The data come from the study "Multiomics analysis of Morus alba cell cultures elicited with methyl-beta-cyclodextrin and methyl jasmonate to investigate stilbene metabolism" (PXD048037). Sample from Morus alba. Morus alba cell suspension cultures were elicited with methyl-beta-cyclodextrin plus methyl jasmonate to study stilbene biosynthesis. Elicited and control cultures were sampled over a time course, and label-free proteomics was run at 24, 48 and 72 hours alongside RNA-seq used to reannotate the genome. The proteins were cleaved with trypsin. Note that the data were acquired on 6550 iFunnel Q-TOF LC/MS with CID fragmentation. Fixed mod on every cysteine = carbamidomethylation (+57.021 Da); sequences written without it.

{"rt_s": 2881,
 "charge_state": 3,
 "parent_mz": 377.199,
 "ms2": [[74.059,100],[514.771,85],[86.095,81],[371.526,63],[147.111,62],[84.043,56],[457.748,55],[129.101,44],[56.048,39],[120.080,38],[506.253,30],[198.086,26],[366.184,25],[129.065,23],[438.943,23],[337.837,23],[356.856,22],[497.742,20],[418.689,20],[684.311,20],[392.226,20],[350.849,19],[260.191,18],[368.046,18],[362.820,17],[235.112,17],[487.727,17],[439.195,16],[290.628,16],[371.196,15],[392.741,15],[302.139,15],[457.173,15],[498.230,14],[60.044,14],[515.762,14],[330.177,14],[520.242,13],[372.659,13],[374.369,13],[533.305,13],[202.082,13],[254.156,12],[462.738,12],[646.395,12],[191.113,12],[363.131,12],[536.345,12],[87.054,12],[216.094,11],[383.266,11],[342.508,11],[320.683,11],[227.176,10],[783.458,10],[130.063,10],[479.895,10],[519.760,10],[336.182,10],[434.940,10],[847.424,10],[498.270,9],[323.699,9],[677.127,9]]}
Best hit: TNMHLSWIK
Reliability: 0.99
Explained intensity: 49%
Residues the ladder does not order: W7-I8
Annotation: immonium S = 60.044, y1++ = 74.059, immonium L/I = 86.095, immonium N = 87.054, y1-H2O = 129.101, y1 = 147.111, b2-H2O = 198.086, b2 = 216.094, b5-NH3++ = 290.628, y5++ = 323.699, p-H2O+++ = 371.196, p-NH3+++ = 371.526, y6++ = 392.226, y7++ = 457.748, y8-NH3++ = 506.253, y8++ = 514.771, y4 = 533.305, y5 = 646.395, b6 = 684.311, y6 = 783.458